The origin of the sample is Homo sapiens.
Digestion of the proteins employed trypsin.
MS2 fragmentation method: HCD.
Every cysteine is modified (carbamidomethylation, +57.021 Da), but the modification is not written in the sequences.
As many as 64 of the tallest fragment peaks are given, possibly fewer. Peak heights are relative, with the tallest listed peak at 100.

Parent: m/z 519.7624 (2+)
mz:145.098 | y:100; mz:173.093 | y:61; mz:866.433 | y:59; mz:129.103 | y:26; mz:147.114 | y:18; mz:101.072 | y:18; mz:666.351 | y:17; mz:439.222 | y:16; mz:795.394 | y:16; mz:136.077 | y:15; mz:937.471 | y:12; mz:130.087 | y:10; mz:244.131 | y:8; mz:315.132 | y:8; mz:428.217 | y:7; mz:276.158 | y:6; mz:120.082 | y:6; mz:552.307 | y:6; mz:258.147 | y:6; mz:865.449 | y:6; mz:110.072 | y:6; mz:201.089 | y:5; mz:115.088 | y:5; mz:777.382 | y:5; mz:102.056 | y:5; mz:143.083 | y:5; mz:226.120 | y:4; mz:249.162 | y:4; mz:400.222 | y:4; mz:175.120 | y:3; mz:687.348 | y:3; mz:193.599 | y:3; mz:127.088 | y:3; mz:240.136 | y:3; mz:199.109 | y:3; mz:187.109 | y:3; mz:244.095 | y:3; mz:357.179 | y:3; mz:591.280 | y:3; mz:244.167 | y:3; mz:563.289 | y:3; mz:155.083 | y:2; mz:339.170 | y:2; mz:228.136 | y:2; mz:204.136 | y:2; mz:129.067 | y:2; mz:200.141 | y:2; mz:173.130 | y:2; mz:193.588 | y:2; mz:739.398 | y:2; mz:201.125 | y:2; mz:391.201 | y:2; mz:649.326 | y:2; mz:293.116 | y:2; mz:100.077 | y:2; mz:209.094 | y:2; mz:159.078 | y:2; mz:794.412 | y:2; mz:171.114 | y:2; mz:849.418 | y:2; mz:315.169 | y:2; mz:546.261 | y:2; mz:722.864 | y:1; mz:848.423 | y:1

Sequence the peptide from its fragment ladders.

The precursor at m/z 519.7624 with charge 2+ has a neutral mass of 1037.510 Da.

y ladder (C-terminus first), start = water + proton (19.018):
y1 147.114: +128.096 = K
y2 276.158: +129.044 = E
y3 439.222: +163.064 = Y
y4 552.307: +113.085 = L/I
y5 666.351: +114.044 = N
y6 795.394: +129.043 = a gap consistent with E
y7 866.433: +71.039 = A
y8 937.471: +71.038 = A
Taking the last y ion from MH+ leaves 101.05 = T

b series from the N-terminal end, starting value H+ (1.007):
b2 173.093: +172.086 = a gap, perhaps A + T
b3 244.131: +71.038 = A

Combined: TAA{129.043}NLYEK. These steps give only the mass of each gap. Any L could be I.

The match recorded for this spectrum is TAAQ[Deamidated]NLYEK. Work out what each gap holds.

129.043 Da is Q[Deamidated], whose residues add up to 129.043.
Whole peptide: calculated 1037.503 Da, measured 1037.510.

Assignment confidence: 0.99
Interpreted peaks: imm E at 102.056, AA-CO internal at 115.088, y1-H2O at 129.103, y1-NH3 at 130.087, imm Y at 136.077, AA internal at 143.083, a2 at 145.098, y1 at 147.114, b2-H2O at 155.083, b2 at 173.093, NL-CO internal at 200.141, AQ[Deamidated] internal at 201.089, b3-H2O at 226.120, NL internal at 228.136, Q[Deamidated]N internal at 244.095, b3 at 244.131, y2-H2O at 258.147, y2 at 276.158, YE internal at 293.116, AQ[Deamidated]N internal at 315.132, Q[Deamidated]NL internal at 357.179, NLY internal at 391.201, AQ[Deamidated]NL internal at 428.217, y3 at 439.222, y4 at 552.307, y5-NH3 at 649.326, y5 at 666.351, y6-H2O at 777.382, y6 at 795.394, y7-H2O at 848.423, y7 at 866.433, y8 at 937.471